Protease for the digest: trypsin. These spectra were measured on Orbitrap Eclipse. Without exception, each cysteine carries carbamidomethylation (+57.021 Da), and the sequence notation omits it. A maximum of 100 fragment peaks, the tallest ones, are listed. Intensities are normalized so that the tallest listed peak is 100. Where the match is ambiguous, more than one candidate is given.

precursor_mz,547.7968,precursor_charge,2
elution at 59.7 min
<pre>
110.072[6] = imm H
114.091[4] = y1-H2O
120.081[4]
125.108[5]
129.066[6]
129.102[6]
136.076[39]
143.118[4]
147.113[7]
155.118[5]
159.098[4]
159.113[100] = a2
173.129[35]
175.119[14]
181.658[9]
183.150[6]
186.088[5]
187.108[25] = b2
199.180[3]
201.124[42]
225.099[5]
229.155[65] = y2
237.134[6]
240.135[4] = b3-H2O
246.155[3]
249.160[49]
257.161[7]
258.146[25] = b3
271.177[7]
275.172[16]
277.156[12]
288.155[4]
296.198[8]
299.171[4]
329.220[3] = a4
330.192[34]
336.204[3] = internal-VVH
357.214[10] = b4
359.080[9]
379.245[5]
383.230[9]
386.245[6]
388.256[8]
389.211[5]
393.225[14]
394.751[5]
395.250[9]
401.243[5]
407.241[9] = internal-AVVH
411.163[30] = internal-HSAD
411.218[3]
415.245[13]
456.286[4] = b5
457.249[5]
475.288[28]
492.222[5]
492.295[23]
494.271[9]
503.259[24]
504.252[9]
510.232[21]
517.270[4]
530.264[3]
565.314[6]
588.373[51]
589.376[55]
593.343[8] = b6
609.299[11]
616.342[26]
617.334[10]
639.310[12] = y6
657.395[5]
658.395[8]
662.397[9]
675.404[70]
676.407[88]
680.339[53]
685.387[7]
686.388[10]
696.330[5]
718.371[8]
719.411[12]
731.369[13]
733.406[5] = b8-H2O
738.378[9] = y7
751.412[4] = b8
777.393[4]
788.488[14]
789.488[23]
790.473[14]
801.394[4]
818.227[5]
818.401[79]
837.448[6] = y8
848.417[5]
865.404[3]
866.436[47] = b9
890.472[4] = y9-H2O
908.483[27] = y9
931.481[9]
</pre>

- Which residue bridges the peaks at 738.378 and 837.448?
  Taking the difference yields 99.070, in agreement with valine (V), residue mass 99.068.

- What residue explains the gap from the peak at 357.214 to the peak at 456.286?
  That is a gap of 99.072, so it matches valine (V) (residue mass 99.068).

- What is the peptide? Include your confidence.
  {"SVAVVHSADPI": "99%"}
Another precursor seems to contribute: YLSDLGGVDR (2+), giving y1 175.119, b2 277.156, y5 503.259, y6 616.342, y7 731.369, y8 818.401, y9 931.481